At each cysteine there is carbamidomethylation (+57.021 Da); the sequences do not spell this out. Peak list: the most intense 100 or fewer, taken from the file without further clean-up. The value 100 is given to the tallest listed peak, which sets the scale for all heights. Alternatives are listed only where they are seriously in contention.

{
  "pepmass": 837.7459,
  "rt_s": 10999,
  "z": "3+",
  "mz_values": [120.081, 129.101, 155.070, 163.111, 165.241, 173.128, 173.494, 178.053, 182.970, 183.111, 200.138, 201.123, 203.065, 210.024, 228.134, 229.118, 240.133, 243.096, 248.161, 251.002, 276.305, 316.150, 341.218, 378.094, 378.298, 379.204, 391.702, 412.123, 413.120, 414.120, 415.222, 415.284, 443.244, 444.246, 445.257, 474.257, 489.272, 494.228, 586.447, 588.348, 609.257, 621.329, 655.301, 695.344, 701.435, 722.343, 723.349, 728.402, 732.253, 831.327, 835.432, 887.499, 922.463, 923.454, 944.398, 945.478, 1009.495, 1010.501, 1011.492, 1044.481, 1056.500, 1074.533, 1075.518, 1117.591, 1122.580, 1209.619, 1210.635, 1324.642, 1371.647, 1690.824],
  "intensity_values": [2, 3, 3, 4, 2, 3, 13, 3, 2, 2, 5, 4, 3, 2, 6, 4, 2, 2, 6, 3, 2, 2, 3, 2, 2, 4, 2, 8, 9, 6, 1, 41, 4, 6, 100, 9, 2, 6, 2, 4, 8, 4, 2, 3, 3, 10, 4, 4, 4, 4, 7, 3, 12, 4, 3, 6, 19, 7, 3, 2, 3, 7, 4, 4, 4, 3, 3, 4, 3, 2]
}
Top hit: EKVCSIDLEIDSLSSLLDDMTK
Confidence in the match: confident
Mods: only the fixed ones; Molecular formula: C105H179N25O41S2; Calculated mass: 2510.2132 Da; Backbone bonds with an ion: 13 of 21; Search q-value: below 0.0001; Taxon: Mus musculus
Annotation:
- 240.133: b2-H2O
- 248.161: y2
- 316.150: int. SID
- 379.204: y3
- 494.228: y4
- 609.257: y5
- 695.344: b12++
- 722.343: y6
- 723.349: y6 iso1
- 835.432: y7
- 922.463: y8
- 945.478: b8
- 1009.495: y9
- 1010.501: y9 iso1
- 1056.500: b9-H2O
- 1074.533: b9
- 1122.580: y10
- 1209.619: y11
- 1324.642: y12
- 1371.647: b12-H2O
Further peaks fit a co-eluting peptide: QSGVDDMVLLPQITEDAIVSNLR [z=3] - y5 588.348, y6 701.435, y8 887.499, y10 1117.591

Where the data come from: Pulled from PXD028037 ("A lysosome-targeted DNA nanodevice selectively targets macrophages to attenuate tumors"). Species of origin: Mus musculus. The digest was prepared with trypsin. How were the spectra acquired? On Orbitrap Fusion Lumos, using HCD.